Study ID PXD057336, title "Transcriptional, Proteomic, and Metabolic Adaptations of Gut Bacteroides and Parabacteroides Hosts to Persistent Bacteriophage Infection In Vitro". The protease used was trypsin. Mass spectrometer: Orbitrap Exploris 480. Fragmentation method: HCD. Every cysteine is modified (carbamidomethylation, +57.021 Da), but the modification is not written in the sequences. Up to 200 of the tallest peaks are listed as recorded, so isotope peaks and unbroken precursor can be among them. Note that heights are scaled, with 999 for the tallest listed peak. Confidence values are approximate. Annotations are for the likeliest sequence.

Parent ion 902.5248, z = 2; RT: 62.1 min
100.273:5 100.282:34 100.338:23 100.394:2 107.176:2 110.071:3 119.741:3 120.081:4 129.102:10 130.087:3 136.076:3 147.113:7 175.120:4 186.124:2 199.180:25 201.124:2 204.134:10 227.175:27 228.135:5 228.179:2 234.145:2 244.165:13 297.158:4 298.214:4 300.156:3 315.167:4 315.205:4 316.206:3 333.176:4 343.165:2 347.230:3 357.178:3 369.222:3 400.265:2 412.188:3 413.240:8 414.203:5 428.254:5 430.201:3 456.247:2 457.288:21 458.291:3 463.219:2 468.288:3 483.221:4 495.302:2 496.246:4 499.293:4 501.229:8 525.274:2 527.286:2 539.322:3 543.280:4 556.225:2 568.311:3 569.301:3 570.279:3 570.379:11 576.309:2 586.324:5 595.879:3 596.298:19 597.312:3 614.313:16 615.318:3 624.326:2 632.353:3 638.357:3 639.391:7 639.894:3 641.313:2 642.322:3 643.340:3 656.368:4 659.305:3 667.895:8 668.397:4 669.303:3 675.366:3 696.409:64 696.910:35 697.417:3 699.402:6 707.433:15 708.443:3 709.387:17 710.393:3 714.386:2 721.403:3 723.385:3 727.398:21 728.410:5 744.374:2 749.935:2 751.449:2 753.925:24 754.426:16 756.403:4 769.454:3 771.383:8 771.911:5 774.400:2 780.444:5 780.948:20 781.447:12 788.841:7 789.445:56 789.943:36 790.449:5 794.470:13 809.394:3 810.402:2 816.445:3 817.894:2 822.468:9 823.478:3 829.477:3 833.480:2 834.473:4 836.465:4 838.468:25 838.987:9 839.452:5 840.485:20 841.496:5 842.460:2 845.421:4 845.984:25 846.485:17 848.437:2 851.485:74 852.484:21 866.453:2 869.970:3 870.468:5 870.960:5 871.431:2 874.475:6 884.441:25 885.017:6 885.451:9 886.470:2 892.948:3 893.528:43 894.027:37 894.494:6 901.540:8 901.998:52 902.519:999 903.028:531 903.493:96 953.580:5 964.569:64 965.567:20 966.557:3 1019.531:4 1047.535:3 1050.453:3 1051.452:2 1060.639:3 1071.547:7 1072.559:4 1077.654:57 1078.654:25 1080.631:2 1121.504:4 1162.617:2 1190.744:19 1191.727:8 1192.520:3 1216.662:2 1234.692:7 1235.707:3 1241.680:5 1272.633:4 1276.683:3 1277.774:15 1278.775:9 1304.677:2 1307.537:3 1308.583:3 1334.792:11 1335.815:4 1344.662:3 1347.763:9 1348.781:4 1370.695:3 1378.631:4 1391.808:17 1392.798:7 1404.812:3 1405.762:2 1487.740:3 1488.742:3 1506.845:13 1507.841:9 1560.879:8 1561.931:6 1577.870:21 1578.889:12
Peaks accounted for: 147.113: y1 +K; 244.165: y2 +P; 400.265: y3 +R; 457.288: y4 +G; 570.379: y5 +L; 707.433: y6 +H; 794.470: y7 +S; 851.485: y8 +G; 964.569: y9 +I; 1077.654: y10 +I; 539.322: y10²⁺; 1190.744: y11 +I; 595.879: y11²⁺; 1277.774: y12 +S; 639.391: y12²⁺; 1334.792: y13 +G; 667.895: y13²⁺; 1391.808: y14 +G; 696.409: y14²⁺; 1506.845: y15 +D; 753.925: y15²⁺; 1577.870: y16 +A; 789.445: y16²⁺; 845.984: y17²⁺ +L; 227.175: b2 +IL; 298.214: b3 +A; 413.240: b4 +D; 527.286: b6 +GG; 614.313: b7 +S; 727.398: b8 +I; 840.485: b9 +I; 953.580: b10 +I; 1234.692: b13 +GSH; 1347.763: b14 +L; 1560.879: b16 +GR; 780.948: b16²⁺; 829.477: b17²⁺ +P; 129.102: y1-H2O; 130.087: y1-NH3; 833.480: y8-H2O; 834.473: y8-NH3; 1060.639: y10-NH3; 780.444: y16-H2O²⁺; 596.298: b7-H2O; 709.387: b8-H2O; 822.468: b9-H2O; 1216.662: b13-H2O; 199.180: a2; 586.324: a7; 699.402: a8; 893.528: precursor-H2O²⁺; 201.124: internal SI; 300.156: internal LAD; 315.167: internal GGSI; 357.178: internal LADG; 110.071: immonium H; 228.179: b2 iso1; 458.291: y4 iso1; 615.318: b7 iso1; 639.894: y12²⁺ iso1; 668.397: y13²⁺ iso1; 696.910: y14²⁺ iso1; 697.417: y14²⁺ iso2; 708.443: y6 iso1; 710.393: b8-H2O iso1; 754.426: y15²⁺ iso1; 781.447: b16²⁺ iso1; 789.943: y16²⁺ iso1; 790.449: y16²⁺ iso2; 823.478: b9-H2O iso1; 841.496: b9 iso1; 846.485: y17²⁺ iso1; 852.484: y8 iso1; 894.027: precursor-H2O²⁺ iso1; 965.567: y9 iso1; 1078.654: y10 iso1; 1278.775: y12 iso1; 1507.841: y15 iso1
Top hit: ILADGGSIIIGSHLGRPK
Probability correct: 0.99
Chemical formula: C80H138N24O23
Precursor error: -0.9 ppm
Matched intensity: 34%
Bond coverage: 17 of 17
Measured neutral mass: 1803.035 Da
Stretches of unproven order: none